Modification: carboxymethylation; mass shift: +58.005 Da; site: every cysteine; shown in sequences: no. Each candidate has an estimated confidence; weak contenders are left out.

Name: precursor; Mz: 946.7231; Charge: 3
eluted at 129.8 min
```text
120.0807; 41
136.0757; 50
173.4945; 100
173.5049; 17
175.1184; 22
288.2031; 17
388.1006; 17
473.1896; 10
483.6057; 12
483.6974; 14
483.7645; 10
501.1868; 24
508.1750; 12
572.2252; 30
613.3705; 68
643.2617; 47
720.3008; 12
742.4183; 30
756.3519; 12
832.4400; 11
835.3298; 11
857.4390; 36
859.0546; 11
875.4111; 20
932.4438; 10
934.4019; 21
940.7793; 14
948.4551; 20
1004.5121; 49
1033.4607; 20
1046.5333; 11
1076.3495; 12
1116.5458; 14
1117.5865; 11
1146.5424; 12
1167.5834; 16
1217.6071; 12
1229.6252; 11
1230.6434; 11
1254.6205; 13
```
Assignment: YNDDSDDSYFTSSSSYFDEPVELR (0.90)
Modifications: none
Chemical formula: C123H168N28O50
Monoisotopic mass: 2837.1464 Da
Mass error: +0.4 ppm
Matched intensity: 40%
Backbone bonds with an ion: 9 of 23
Taxon: Homo sapiens
Observed mass: 2837.147 Da
Identified fragments:
ion	m/z
y1	175.12
y2	288.20
y5	613.37
y6	742.42
y7	857.44
y8	1004.51
y9	1167.58
y10	1254.62
b4	508.18
immonium F	120.08
immonium Y	136.08

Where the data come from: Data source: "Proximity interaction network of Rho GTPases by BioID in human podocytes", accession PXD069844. Sample from Homo sapiens. Proteins were cut into peptides with trypsin. Measurements were performed with Orbitrap Fusion as the instrument.